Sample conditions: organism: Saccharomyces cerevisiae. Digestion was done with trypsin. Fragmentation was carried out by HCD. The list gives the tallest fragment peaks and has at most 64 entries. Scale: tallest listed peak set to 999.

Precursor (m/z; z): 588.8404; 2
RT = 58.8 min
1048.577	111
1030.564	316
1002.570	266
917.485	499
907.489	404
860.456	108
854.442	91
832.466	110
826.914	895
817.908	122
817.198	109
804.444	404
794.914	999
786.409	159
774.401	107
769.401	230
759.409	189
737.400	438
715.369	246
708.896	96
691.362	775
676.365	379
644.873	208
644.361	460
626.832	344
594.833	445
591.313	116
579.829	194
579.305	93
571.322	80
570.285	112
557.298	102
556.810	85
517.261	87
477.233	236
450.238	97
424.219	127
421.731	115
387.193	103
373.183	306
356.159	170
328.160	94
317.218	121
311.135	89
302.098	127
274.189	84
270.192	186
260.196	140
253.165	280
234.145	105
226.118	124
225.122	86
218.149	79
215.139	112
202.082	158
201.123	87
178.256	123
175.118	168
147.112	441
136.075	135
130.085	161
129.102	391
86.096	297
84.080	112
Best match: LRPTAGYTGLK
Reliability: very high, 99%
Lower-ranked matches: nothing close
Calculated mass: 1175.6663 Da
Order not fixed by the main ion series: L1-R2, P3-Y7
Identified fragments:
- 84.080: immonium K-NH3
- 86.096: immonium L/I
- 129.102: y1-H2O
- 130.085: y1-NH3
- 136.075: immonium Y
- 147.112: y1
- 253.165: b2-NH3
- 260.196: y2
- 270.192: b2
- 317.218: y3
- 421.731: b8-H2O^2
- 450.238: b9-H2O^2
- 579.829: prec-H2O^2
- 759.409: b7
- 832.466: a8
- 860.456: b8
- 907.489: y9
- 917.485: b9
- 1002.570: a10
- 1030.564: b10